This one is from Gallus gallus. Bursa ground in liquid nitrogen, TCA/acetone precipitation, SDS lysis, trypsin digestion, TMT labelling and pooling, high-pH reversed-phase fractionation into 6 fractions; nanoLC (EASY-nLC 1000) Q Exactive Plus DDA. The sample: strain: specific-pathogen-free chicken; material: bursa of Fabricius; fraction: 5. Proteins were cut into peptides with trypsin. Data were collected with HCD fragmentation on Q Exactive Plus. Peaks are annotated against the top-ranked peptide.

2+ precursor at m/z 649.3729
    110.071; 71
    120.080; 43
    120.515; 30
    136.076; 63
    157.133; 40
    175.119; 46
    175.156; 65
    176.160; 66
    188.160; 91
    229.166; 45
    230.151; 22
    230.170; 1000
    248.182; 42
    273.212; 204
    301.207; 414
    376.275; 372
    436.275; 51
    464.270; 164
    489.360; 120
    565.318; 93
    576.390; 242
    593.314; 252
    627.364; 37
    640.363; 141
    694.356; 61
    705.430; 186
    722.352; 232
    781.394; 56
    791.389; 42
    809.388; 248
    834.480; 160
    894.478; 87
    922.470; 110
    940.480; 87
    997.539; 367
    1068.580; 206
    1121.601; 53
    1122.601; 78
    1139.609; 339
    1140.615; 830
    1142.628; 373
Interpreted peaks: [(376.275, "y1 +K[+229.1629]"), (489.360, "y2 +L"), (576.390, "y3 +S"), (705.430, "y4 +E"), (834.480, "y5 +E"), (997.539, "y6 +Y"), (301.207, "b1 +[+229.1629]-A"), (464.270, "b2 +Y"), (593.314, "b3 +E"), (722.352, "b4 +E"), (809.388, "b5 +S"), (922.470, "b6 +L"), (273.212, "a1"), (436.275, "a2"), (565.318, "a3"), (694.356, "a4"), (781.394, "a5"), (894.478, "a6"), (640.363, "prec-H2O++"), (136.076, "Imm-Y"), (230.170, "tag ion")]
ID: [+229.1629]-AYEESLK[+229.1629] (99%)
Elemental formula: C53[13C]8H98N10[15N]2O18; Calculated mass: 1296.7331 Da; Precursor error: -1.4 ppm; Intensity explained: 64%; Bond coverage: 6 of 6; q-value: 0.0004; Protein: Nuclear receptor corepressor 2 (NCOR2, A0A8V1A155); Taxon: Gallus gallus